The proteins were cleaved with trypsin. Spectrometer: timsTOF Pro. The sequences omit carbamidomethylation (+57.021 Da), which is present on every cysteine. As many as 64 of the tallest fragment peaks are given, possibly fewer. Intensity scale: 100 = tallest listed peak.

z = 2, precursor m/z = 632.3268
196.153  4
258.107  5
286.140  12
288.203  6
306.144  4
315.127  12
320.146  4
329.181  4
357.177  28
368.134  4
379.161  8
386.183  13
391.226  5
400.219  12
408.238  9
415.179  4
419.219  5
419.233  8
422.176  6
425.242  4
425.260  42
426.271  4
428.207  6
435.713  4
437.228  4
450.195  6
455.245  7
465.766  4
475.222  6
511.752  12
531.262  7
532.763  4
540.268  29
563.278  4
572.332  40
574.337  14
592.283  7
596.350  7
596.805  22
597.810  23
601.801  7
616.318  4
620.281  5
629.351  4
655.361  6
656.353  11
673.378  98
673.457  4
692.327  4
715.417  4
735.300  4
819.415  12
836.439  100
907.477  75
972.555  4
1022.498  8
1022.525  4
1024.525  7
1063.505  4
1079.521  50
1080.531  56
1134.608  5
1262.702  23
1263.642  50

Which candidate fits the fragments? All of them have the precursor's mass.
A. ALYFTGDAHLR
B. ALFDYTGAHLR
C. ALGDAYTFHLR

The answer is ALGDAYTFHLR, option C.

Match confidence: confident
Marked peaks: 288.203: y2; 425.260: y3; 572.332: y4; 673.378: y5; 836.439: y6; 907.477: y7; 1022.498: y8; 511.752: y8(2+); 1079.521: y9; 540.268: y9(2+); 596.805: y10(2+); 357.177: b4; 428.207: b5; 692.327: b7; 408.238: y3-NH3; 655.361: y5-H2O; 656.353: y5-NH3; 819.415: y6-NH3; 531.262: y9-H2O(2+); 329.181: a4; 400.219: a5; 1263.642: prec; 286.140: internal LGD; 386.183: internal TFH; 1080.531: y9+i